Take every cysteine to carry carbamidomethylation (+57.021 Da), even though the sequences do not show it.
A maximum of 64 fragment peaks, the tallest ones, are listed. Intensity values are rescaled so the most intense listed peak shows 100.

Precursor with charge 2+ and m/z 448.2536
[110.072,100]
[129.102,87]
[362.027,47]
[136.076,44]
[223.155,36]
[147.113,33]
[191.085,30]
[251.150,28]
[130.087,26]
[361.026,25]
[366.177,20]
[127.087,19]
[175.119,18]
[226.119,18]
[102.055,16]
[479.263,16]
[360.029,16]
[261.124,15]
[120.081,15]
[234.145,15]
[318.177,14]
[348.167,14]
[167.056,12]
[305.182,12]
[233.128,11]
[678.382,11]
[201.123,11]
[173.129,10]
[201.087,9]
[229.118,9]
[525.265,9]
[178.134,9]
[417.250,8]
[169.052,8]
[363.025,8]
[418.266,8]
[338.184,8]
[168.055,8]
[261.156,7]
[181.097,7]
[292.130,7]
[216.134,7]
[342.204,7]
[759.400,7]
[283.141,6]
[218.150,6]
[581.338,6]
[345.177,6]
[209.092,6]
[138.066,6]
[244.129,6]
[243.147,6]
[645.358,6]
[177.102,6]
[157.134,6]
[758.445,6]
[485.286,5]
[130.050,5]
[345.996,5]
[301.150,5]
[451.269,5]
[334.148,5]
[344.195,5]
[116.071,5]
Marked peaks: {"y1 +K": 147.113, "y2 +N": 261.156, "y3 +G": 318.177, "y4 +V": 417.250, "y6 +DL": 645.358, "y7 +L": 758.445, "b2 +HL": 251.150, "b3 +D": 366.177, "b4 +L": 479.263, "y1-H2O": 129.102, "y1-NH3": 130.087, "y2-H2O": 243.147, "y2-NH3": 244.129, "y3-NH3": 301.150, "b3-H2O": 348.167, "a2": 223.155, "a3": 338.184, "a4": 451.269, "LDL internal": 342.204, "imm(H)": 110.072}
Likeliest peptide: HLDLVGNK (99%)
PTMs: none
Formula: C39H66N12O12
Calculated mass: 894.4923 Da
Explained intensity: 46%
Bonds covered: 7 of 7
Neutral mass: 894.493 Da

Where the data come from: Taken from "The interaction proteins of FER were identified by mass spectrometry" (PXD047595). Species of origin: Arabidopsis thaliana. Digested with trypsin. The peptide ions were fragmented by HCD; the mass spectrometer was Q Exactive Plus.